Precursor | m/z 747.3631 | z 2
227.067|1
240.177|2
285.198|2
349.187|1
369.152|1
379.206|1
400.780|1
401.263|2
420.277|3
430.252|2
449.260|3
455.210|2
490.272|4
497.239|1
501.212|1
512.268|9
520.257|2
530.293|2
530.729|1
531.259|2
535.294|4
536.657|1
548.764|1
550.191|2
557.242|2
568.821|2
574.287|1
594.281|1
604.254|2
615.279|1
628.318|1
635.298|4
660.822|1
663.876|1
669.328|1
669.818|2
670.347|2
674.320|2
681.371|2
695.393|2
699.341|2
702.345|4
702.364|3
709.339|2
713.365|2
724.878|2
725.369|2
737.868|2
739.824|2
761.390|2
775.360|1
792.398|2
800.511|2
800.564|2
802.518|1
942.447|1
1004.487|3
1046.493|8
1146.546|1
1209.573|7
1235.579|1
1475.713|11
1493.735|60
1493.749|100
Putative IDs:
- (cam)-VKYSQEPDNQTK	outside chance, 25%
- VK(cam)YSQEPDNQTK	outside chance, 10%
- none of these	favoured, 65%
The doubt is over which residue is modified.
Fragment assignments for the first candidate: 285.198 (b2), 430.252 (b3-H2O), 490.272 (y4), 535.294 (b4), 615.279 (b10-NH3++), 660.822 (y11-NH3++), 669.328 (y11++), 674.320 (b11++), 702.345 (y6), 775.360 (b6-NH3), 792.398 (b6), 1004.487 (b8), 1046.493 (y9), 1209.573 (y10), 1493.735 (precursor)

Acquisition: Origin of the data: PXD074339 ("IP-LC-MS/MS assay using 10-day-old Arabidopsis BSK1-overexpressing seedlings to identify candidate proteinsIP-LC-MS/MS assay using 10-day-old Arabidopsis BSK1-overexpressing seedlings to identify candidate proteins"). The sample was prepared from Arabidopsis thaliana. Conditions of this sample: material: seedlings; time: 10 days; extract: anti-GFP immunoprecipitation. The protease here was trypsin. The spectra come from timsTOF Pro, and fragmentation was by CID.